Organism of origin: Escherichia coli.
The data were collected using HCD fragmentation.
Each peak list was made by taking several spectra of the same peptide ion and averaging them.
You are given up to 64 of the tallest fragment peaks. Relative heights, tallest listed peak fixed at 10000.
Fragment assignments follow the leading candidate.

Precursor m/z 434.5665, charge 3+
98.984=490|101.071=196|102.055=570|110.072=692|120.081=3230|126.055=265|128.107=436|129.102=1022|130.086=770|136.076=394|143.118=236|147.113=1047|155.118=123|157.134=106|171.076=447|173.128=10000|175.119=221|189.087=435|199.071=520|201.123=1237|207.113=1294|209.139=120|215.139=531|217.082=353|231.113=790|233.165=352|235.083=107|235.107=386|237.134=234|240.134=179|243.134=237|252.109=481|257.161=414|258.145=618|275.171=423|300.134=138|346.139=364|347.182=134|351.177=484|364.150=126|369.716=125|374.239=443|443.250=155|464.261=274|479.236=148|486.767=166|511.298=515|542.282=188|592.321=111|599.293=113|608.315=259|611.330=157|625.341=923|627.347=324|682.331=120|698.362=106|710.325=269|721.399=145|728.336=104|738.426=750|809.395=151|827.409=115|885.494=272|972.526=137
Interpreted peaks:
y1: 147.113
y2: 275.171
y3: 374.239
y4: 511.298
y5: 625.341
y6: 738.426
y6(2+): 369.716
y7: 885.494
y7(2+): 443.250
y8: 972.526
y8(2+): 486.767
b2: 201.123
y1-H2O: 129.102
y1-NH3: 130.086
y2-H2O: 257.161
y2-NH3: 258.145
y5-NH3: 608.315
y6-NH3: 721.399
y9-H2O(2+): 542.282
a2: 173.128
internal ES-CO: 189.087
internal ES-H2O: 199.071
internal SF-CO: 207.113
internal HV-CO: 209.139
internal LE-CO: 215.139
internal ES: 217.082
internal SF: 235.107
internal HV: 237.134
internal LE: 243.134
internal NH: 252.109
internal ESF-H2O: 346.139
internal NHV: 351.177
internal ESF: 364.150
internal LNHV: 464.261
internal NHVQ: 479.236
immonium Q: 101.071
immonium E: 102.055
immonium H: 110.072
immonium F: 120.081
First choice: SLESFLNHVQK 0.99
Modifications: none | Protein: NADP-specific glutamate dehydrogenase (gdhA, P00370) | Protein positions: 6-16 | Organism: Escherichia coli